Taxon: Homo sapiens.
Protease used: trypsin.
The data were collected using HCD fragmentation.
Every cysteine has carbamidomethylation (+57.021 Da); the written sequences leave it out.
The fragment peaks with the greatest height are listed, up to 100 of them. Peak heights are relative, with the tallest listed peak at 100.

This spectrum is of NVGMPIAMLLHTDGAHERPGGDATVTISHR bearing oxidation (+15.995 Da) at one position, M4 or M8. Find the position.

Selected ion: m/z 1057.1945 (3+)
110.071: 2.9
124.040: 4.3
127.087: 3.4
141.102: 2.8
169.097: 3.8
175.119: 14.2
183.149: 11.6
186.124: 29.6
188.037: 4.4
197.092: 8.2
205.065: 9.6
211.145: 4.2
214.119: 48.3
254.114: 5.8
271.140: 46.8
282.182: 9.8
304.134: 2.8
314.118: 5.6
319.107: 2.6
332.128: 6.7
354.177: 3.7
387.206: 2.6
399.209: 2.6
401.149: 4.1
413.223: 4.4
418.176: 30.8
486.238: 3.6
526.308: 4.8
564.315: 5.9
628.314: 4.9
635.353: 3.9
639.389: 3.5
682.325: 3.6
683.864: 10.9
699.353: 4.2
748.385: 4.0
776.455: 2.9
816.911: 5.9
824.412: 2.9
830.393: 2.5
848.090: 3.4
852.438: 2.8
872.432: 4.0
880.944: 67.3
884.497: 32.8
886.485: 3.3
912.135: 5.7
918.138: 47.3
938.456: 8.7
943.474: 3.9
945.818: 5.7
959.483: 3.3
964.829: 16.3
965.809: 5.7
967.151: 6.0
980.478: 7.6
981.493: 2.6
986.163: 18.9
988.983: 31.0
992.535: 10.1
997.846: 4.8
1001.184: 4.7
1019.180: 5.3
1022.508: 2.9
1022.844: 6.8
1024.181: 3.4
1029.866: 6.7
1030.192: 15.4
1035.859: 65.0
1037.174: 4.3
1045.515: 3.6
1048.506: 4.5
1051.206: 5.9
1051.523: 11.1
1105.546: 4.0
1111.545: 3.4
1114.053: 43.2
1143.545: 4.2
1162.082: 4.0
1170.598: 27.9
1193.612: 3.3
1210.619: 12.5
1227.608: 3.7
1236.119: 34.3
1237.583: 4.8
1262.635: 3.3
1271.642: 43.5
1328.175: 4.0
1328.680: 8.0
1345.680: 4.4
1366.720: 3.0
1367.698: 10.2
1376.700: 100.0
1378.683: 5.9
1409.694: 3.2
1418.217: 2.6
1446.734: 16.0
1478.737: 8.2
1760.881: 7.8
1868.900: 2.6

M4 accounts for y23 2+ at 1236.119, y24 2+ at 1271.642 and y26 2+ at 1376.700, which M8 cannot do. The modification lies on M4, hence NVGM[Oxidation]PIAMLLHTDGAHERPGGDATVTISHR.

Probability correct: 99%
Identified fragments: 175.119 = y1; 399.209 = y3; 884.497 = y8; 1210.619 = y12; 1366.720 = y13; 683.864 = y13 2+; 748.385 = y14 2+; 816.911 = y15 2+; 852.438 = y16 2+; 1760.881 = y17; 880.944 = y17 2+; 938.456 = y18 2+; 988.983 = y19 2+; 1114.053 = y21 2+; 1170.598 = y22 2+; 1236.119 = y23 2+; 1271.642 = y24 2+; 1328.175 = y25 2+; 1376.700 = y26 2+; 967.151 = y27 3+; 1478.737 = y28 2+; 986.163 = y28 3+; 1019.180 = y29 3+; 214.119 = b2; 271.140 = b3; 418.176 = b4; 628.314 = b6; 699.353 = b7; 830.393 = b8; 943.474 = b9; 1193.612 = b11; 1409.694 = b13; 980.478 = b18 2+; 1143.545 = b22 2+; 872.432 = y17-NH3 2+; 1105.546 = y21-NH3 2+; 1162.082 = y22-NH3 2+; 1227.608 = y23-NH3 2+; 1262.635 = y24-H2O 2+; 1367.698 = y26-H2O 2+; 1446.734 = y28-CH4SO 2+; 197.092 = b2-NH3; 254.114 = b3-NH3; 354.177 = b4-CH4SO; 401.149 = b4-NH3; 564.315 = b6-CH4SO; 635.353 = b7-CH4SO; 682.325 = b7-NH3; 1048.506 = b20-H2O 2+; 186.124 = a2; 1035.859 = p-CH4SO 3+; 1051.523 = p-NH3 3+; 183.149 = int PI-CO; 205.065 = int GM[Oxidation]; 211.145 = int PI; 282.182 = int PIA; 304.134 = int VGM[Oxidation]; 413.223 = int PIAM; 526.308 = int PIAML; 639.389 = int PIAMLL; 110.071 = imm(H); 1328.680 = y25 2+ isotope